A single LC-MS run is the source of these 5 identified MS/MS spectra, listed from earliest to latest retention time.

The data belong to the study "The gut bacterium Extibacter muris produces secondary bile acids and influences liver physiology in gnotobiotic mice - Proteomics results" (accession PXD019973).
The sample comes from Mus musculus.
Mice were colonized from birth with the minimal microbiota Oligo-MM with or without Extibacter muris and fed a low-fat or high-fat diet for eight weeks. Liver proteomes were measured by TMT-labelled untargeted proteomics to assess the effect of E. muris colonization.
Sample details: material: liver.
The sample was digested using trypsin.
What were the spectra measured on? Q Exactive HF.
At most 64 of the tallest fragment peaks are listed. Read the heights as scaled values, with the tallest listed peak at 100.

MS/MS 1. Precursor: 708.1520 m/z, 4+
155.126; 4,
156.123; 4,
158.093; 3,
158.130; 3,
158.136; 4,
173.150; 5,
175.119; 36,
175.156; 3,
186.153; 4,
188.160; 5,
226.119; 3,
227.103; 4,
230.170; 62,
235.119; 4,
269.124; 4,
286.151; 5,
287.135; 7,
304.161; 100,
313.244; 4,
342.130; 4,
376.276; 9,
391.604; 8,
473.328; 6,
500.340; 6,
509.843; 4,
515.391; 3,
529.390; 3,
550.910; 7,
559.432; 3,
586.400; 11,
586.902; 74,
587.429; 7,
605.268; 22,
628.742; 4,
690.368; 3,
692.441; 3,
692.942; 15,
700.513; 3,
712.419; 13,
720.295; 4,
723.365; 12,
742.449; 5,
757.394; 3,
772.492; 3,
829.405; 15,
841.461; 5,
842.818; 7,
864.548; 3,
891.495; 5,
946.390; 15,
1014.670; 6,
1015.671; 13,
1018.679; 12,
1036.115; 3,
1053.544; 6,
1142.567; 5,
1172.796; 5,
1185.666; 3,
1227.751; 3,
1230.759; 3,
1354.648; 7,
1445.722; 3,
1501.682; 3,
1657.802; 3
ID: [TMT6plex]-K[TMT6plex]IK[TMT6plex]DPDAAK[TMT6plex]PEDWDER, 99%
Modifications: a TMT 6/10/11-plex tag on the N-terminus, a TMT 6/10/11-plex tag on K1, a TMT 6/10/11-plex tag on K3 and a TMT 6/10/11-plex tag on K9
Theoretical neutral mass: 2828.5844 Da
Precursor mass error: -1.9 ppm
Explained intensity: 72%
Bond coverage: 10 of 15
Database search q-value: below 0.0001
Species: Mus musculus
Stretches of unproven order: P5-D6, A7-K9, P10-E11, W13-D14
Peak labels: 304.161 is y2, 586.902 is b4 2+, 230.170 is whole tag, 175.119 is y1, 605.268 is y4, 692.942 is b6 2+, 946.390 is y7, 829.405 is y12 2+, 712.419 is internal PDAAK[TMT6plex], 723.365 is y10 2+, 391.604 is b4 3+, 587.429 is b1, 287.135 is y2-NH3, 842.818 is b14 3+, 500.340 is internal AAK[TMT6plex], 286.151 is y2-H2O, 742.449 is b12 3+, 1172.796 is b4, 342.130 is internal PED, 227.103 is internal PE, 628.742 is b9 3+, 720.295 is y5, 1657.802 is y12, 158.093 is y1-NH3, 700.513 is b2, 1445.722 is y10, 529.390 is b3 2+, 559.432 is a1

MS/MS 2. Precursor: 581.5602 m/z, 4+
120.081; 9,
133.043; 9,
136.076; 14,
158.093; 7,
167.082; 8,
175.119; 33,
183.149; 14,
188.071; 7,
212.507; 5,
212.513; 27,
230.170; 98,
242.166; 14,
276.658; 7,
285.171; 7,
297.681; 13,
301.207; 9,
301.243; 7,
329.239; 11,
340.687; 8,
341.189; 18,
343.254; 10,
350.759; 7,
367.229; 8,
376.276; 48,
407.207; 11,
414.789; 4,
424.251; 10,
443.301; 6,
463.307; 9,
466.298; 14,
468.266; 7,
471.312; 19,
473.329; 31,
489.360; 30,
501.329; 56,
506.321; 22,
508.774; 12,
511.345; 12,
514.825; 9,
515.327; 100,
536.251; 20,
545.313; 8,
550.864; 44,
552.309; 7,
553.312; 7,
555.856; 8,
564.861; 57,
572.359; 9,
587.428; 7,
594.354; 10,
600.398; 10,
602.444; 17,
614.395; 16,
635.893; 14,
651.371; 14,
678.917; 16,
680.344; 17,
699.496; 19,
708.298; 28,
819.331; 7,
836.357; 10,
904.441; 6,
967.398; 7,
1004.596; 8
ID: [TMT6plex]-K[TMT6plex]IQGGSVVEMQGDEMTR, 99%
Modifications: a TMT 6/10/11-plex tag on the N-terminus and a TMT 6/10/11-plex tag on K1
Theoretical neutral mass: 2322.2077 Da
Precursor mass error: +1.7 ppm
Explained intensity: 42%
Bond coverage: 13 of 16
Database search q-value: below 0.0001
Species: Mus musculus
Stretches of unproven order: G5-S6, G12-D13, M15-T16
Peak labels: 515.327 is b6 2+, 230.170 is whole tag, 564.861 is b7 2+, 175.119 is y1, 708.298 is y6, 506.321 is b6-H2O 2+, 536.251 is y4, 678.917 is b9 2+, 614.395 is b8 2+, 407.207 is y3, 836.357 is y7, 555.856 is b7-H2O 2+, 819.331 is y7-NH3, 158.093 is y1-NH3, 967.398 is y8, 587.428 is b1, 350.759 is b2 2+, 443.301 is b4 2+, 414.789 is b3 2+

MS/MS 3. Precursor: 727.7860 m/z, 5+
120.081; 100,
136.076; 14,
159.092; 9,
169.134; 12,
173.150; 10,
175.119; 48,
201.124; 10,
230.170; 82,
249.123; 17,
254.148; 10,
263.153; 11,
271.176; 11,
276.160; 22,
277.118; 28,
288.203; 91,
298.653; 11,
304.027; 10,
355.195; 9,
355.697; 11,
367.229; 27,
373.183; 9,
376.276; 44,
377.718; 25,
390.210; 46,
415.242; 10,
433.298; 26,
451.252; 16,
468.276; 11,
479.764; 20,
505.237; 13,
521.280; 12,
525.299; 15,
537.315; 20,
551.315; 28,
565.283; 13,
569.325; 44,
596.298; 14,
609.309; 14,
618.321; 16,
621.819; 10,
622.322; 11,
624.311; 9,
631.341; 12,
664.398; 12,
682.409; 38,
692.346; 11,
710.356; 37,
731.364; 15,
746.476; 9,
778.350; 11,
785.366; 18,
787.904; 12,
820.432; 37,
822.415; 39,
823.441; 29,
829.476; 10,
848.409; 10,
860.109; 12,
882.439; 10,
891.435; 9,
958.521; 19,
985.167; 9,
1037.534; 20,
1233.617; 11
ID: [TMT6plex]-HTTIFEVLPEK[TMT6plex]ADRDQYELLC[Carbamidomethyl]LDNTR, 99%
Modifications: a TMT 6/10/11-plex tag on the N-terminus, a TMT 6/10/11-plex tag on K11 and carbamidomethylation on C21
Theoretical neutral mass: 3633.8867 Da
Precursor mass error: +1.9 ppm
Explained intensity: 52%
Bond coverage: 15 of 25
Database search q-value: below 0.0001
Species: Mus musculus
Stretches of unproven order: P9-D13, R14-L19, N24-T25
Peak labels: 120.081 is imm F, 230.170 is whole tag, 175.119 is y1, 390.210 is y3, 569.325 is b3, 822.415 is y18 3+, 682.409 is b4, 551.315 is b3-H2O, 277.118 is internal FE, 367.229 is b1, 276.160 is b3-H2O 2+, 479.764 is b6 2+, 958.521 is b6, 249.123 is internal FE-CO, 618.321 is y5, 136.076 is imm Y, 505.237 is y4, 664.398 is b4-H2O, 860.109 is y19 3+, 468.276 is b2, 778.350 is y6, 848.409 is y13 2+, 415.242 is b5 2+, 829.476 is b5, 985.167 is y22 3+, 891.435 is y7, 373.183 is y3-NH3

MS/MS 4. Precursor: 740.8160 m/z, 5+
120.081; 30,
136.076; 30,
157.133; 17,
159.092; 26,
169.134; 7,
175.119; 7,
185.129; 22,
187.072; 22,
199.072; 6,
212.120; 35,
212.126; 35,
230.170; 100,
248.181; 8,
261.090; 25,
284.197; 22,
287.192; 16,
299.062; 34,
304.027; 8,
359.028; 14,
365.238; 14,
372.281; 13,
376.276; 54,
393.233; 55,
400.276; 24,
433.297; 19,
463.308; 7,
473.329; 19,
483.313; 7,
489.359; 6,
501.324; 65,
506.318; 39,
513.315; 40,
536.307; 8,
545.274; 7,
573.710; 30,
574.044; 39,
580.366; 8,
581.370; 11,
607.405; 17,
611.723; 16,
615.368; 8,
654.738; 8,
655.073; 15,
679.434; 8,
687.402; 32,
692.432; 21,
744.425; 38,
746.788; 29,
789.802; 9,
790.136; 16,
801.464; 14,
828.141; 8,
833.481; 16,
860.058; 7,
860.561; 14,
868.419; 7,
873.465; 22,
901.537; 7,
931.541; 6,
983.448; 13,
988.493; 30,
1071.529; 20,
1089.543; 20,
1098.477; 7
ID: [TMT6plex]-GITWGEDTLMEYLENPK[TMT6plex]K[TMT6plex]YIPGTK[TMT6plex], 99%
Modifications: a TMT 6/10/11-plex tag on the N-terminus, a TMT 6/10/11-plex tag on K17, a TMT 6/10/11-plex tag on K18 and a TMT 6/10/11-plex tag on K24
Theoretical neutral mass: 3699.0405 Da
Precursor mass error: +0.8 ppm
Explained intensity: 57%
Bond coverage: 16 of 23
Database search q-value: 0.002
Species: Mus musculus
Stretches of unproven order: P16-T23
Peak labels: 230.170 is whole tag, 501.324 is b3, 376.276 is y1, 574.044 is y9 3+ isotope, 744.425 is b5, 687.402 is b4, 136.076 is imm Y, 988.493 is b7, 573.710 is y9 3+, 746.788 is y13 3+, 159.092 is imm W, 261.090 is internal ME, 400.276 is b2, 873.465 is b6, 187.072 is internal GE, 692.432 is y12 3+, 1089.543 is b8, 1071.529 is b8-H2O, 473.329 is a3, 833.481 is y15 3+, 287.192 is b1, 790.136 is y14 3+ isotope, 611.723 is y10 3+, 655.073 is y11 3+ isotope, 372.281 is a2, 789.802 is y14 3+, 654.738 is y11 3+, 483.313 is b3-H2O, 860.058 is y9 2+

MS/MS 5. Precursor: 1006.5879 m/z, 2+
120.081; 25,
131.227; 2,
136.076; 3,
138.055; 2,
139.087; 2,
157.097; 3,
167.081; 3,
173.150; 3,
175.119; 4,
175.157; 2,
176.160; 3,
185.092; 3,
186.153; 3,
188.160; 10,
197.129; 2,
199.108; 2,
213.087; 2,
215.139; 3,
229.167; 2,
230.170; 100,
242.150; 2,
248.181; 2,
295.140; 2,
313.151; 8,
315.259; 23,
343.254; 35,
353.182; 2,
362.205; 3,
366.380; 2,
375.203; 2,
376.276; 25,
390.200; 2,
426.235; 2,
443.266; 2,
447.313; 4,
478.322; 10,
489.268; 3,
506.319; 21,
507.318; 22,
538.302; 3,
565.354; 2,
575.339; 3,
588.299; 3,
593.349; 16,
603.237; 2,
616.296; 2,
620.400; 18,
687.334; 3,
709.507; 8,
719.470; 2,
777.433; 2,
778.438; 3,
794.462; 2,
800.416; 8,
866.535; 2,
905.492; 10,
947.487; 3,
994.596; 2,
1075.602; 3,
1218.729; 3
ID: [TMT6plex]-LYSPSQIGAFVLMK[TMT6plex], 99%
Modifications: a TMT 6/10/11-plex tag on the N-terminus and a TMT 6/10/11-plex tag on K14
Theoretical neutral mass: 2011.1582 Da
Precursor mass error: +1.5 ppm
Explained intensity: 77%
Bond coverage: 12 of 13
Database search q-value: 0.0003
Species: Mus musculus
Stretches of unproven order: P4-S5
Peak labels: 230.170 is whole tag, 343.254 is b1, 376.276 is y1, 120.081 is imm F, 315.259 is a1, 507.318 is y2, 506.319 is b2, 620.400 is y3, 593.349 is b3, 905.492 is b6, 478.322 is a2, 313.151 is internal PSQ, 157.097 is internal SP-CO, 136.076 is imm Y, 167.081 is internal SP-H2O, 185.092 is internal SP, 575.339 is b3-H2O, 1075.602 is b8, 565.354 is a3, 375.203 is internal GAFV, 719.470 is y4, 994.596 is y7, 777.433 is b5, 295.140 is internal PSQ-H2O, 426.235 is internal PSQI, 866.535 is y5, 242.150 is internal QI